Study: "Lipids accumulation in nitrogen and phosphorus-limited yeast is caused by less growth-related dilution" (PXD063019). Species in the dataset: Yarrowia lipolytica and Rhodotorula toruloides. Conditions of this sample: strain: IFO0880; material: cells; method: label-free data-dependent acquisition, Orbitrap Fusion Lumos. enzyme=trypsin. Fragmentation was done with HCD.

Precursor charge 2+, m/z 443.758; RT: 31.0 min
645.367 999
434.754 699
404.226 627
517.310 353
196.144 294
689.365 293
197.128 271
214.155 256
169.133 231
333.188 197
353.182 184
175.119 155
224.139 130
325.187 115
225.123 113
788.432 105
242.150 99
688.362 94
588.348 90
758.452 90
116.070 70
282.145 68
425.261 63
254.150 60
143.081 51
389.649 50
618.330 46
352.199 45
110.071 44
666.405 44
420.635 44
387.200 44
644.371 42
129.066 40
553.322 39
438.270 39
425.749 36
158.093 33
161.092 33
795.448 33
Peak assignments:
175.119 y1 +R
333.188 y3 +GT
404.226 y4 +A
517.310 y5 +I
588.348 y6 +A
645.367 y7 +G
758.452 y8 +L
242.150 b2 +QL
158.093 y1-NH3
387.200 y4-NH3
224.139 b2-H2O
225.123 b2-NH3
282.145 b3-NH3
352.199 b4-H2O
353.182 b4-NH3
214.155 a2
434.754 prec-H2O^2+
129.066 int. GA
Top candidate: QLGAIAGTR (prob. 0.99)
PTMs: none | Elemental formula: C37H67N13O12 | Monoisotopic mass: 885.5032 Da | Intensity explained: 67% | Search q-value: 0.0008 | Order taken from the database: G7-T8